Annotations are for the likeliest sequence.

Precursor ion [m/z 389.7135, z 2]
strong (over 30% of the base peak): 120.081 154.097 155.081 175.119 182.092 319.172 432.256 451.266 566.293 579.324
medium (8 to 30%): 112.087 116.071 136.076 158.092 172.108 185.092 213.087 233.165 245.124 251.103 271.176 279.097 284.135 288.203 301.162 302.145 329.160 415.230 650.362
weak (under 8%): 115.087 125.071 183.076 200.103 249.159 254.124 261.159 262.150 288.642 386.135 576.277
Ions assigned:
| m/z | ion |
|---|---|
| 175.119 | y1 |
| 262.150 | y2 |
| 319.172 | y3 |
| 432.256 | y4 |
| 579.324 | y5 |
| 650.362 | y6 |
| 200.103 | b2 |
| 158.092 | y1-17 |
| 245.124 | y2-17 |
| 301.162 | y3-18 |
| 302.145 | y3-17 |
| 415.230 | y4-17 |
| 182.092 | b2-18 |
| 183.076 | b2-17 |
| 329.160 | b3-18 |
| 172.108 | a2 |
| 233.165 | internal FL-28 |
| 261.159 | internal FL |
| 112.087 | Imm-R-17 |
| 120.081 | Imm-F |
Matches:
#1 QAFLGSR	0.99
Precursor mass error: -1.1 ppm
Share of listed intensity explained: 63%
Observed mass: 777.412 Da
Order taken from the database: none

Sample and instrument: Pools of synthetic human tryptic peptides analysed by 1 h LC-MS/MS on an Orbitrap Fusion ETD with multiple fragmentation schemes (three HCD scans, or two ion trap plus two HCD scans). How were the ions fragmented? By HCD. Origin: chemical peptide synthesis.